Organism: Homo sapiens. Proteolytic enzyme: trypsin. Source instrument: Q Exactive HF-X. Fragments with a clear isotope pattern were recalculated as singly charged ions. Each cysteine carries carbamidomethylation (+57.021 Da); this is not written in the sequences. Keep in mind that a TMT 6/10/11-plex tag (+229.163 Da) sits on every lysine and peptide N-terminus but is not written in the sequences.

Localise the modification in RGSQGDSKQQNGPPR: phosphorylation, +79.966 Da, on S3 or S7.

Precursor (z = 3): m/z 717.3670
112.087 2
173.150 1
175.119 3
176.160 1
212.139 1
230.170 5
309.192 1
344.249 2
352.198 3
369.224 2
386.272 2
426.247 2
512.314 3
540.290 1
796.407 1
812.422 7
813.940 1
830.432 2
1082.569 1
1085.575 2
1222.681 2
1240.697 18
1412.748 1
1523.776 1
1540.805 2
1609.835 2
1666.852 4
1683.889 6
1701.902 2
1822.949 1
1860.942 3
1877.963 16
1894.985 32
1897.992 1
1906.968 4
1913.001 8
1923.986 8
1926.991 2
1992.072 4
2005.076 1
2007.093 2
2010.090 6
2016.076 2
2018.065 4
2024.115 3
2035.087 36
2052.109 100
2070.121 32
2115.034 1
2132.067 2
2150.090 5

The modified residue is S3: RGS(+79.97)QGDSKQQNGPPR. S3 accounts for y9 at 1240.697, y11 at 1412.748 and y12 at 1540.805, which S7 cannot do.

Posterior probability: 99%
Annotated peaks: imm R-NH3 at 112.087; y1 at 175.119; tag ion at 230.170; y3-NH3 at 352.198; y3 at 369.224; b1 at 386.272; y4 at 426.247; b3-H3PO4 at 512.314; y5 at 540.290; y7 at 796.407; b6-H3PO4 at 812.422; b11-H3PO4²⁺ at 813.940; y9-H2O at 1222.681; y9 at 1240.697; y11 at 1412.748; y12-NH3 at 1523.776; y12 at 1540.805; y13-H3PO4 at 1609.835; y14-H3PO4 at 1666.852; b12-H3PO4 at 1683.889; prec at 2150.090